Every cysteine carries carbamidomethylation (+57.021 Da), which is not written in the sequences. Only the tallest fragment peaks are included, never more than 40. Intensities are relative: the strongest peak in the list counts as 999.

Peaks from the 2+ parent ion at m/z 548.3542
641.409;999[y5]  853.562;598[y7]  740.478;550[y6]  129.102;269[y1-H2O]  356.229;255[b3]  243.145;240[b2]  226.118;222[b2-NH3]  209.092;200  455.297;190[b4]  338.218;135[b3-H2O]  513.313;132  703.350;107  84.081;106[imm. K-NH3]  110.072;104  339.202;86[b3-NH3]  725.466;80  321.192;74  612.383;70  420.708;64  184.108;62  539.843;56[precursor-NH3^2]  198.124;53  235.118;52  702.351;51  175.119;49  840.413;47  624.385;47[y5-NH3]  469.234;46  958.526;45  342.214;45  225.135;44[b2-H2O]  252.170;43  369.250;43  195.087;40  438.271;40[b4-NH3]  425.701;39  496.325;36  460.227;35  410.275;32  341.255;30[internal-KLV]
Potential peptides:
  NKLVPQLRK: 90%
Chemical formula: C49H90N16O12; Monoisotopic mass: 1094.6924 Da; Precursor mass error: +1.3 ppm; Intensity explained: 71%; Cleavages seen: 3 of 8; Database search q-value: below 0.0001; Protein match: Activator of Hsp90 ATPase AHSA1-like N-terminal domain-containing protein (SMACR_00671, A0A8S8ZWQ8); Taxon: Sordaria macrospora; Precursor neutral mass: 1094.694 Da

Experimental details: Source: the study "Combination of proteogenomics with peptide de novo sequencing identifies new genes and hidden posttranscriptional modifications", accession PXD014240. Sample source (organism): Sordaria macrospora. The sample: strain: R19027 (wild type); genotype: wild type; genome: PRJNA391581; material: mycelium; time: 7 days; medium: BMM liquid medium; method: trypsin digestion, pH 8. The protease here was trypsin.